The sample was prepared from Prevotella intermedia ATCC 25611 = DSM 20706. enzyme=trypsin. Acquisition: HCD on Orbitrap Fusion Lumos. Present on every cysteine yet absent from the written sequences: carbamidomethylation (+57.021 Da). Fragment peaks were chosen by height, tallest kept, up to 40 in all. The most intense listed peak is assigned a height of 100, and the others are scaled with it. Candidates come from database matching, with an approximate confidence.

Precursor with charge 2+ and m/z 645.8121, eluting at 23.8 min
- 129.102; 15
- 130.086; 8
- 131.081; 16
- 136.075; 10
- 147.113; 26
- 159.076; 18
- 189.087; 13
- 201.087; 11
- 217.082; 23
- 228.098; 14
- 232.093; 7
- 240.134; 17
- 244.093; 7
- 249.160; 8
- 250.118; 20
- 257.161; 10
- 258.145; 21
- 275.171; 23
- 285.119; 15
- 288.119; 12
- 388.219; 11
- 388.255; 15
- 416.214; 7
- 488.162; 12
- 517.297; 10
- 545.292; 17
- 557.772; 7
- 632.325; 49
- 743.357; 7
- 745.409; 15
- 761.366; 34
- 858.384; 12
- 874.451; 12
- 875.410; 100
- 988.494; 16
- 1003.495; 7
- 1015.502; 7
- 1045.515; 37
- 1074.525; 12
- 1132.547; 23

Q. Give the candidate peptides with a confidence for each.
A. SEAEELSPAETK
Conf.: 0.90
Alternative assignments: none

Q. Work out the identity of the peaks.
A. 632.325 is y6; 147.113 is y1; 217.082 is b2; 545.292 is y5; 129.102 is y1-H2O; 745.409 is y7; 189.087 is a2; 1074.525 is y10; 874.451 is y8; 288.119 is b3; 130.086 is y1-NH3; 1003.495 is y9

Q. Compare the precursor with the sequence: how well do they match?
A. Theory gives m/z 645.8066; the error is then +8.5 ppm.

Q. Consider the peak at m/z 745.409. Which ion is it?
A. Assignment for m/z 745.409: y7, i.e. the last 7 residues (LSPAETK), charge 1+.